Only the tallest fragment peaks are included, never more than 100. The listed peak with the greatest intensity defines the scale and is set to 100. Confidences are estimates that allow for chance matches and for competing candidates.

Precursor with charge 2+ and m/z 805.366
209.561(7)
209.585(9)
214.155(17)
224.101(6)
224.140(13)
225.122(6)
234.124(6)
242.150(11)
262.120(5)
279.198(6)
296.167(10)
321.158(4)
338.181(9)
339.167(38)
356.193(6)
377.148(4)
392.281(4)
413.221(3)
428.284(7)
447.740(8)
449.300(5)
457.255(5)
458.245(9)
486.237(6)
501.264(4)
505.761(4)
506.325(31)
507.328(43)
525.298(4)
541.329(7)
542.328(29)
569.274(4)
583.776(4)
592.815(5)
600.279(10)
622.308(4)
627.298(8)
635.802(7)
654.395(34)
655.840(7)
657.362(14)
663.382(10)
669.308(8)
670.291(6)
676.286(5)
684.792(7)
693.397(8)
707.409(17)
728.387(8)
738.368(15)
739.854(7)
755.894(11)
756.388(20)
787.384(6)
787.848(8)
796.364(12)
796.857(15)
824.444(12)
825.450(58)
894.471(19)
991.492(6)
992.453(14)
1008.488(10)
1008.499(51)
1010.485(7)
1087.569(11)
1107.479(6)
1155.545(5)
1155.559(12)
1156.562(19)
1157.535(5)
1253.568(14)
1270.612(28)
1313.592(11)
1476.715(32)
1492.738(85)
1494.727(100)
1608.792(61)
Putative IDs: {"QLNFDS(ph)PADNK(+4)DR(+6)": "near certain, 99%"}
Elemental formula: C57[13C]6H95[2H]4N20O27P
Monoisotopic mass: 1608.7179 Da
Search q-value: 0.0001
Assignments:
* 296.167 = y2
* 428.284 = y3
* 542.328 = y4
* 657.362 = y5
* 728.387 = y6
* 825.450 = y7
* 413.221 = y7^2
* 992.453 = y8
* 1107.479 = y9
* 684.792 = y11^2
* 242.150 = b2
* 356.193 = b3
* 525.298 = y4-17
* 894.471 = y8-98
* 447.740 = y8-98^2
* 1156.562 = y10-98
* 1270.612 = y11-98
* 635.802 = y11-98^2
* 676.286 = y11-17^2
* 224.140 = b2-18
* 225.122 = b2-17
* 338.181 = b3-18
* 339.167 = b3-17
* 486.237 = b4-17
* 600.279 = b5-18
* 214.155 = a2
* 756.388 = parent-98^2
* 796.364 = parent-18^2
* 796.857 = parent-17^2
* 377.148 = int. NFD

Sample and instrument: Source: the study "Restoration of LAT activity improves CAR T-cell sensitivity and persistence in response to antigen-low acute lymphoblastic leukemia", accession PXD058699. Sample from Homo sapiens. The digestion used trypsin. MS/MS acquired on Q Exactive HF-X. Peaks come from MaxQuant's processed lists, in which most multiply charged fragments are given as 1+.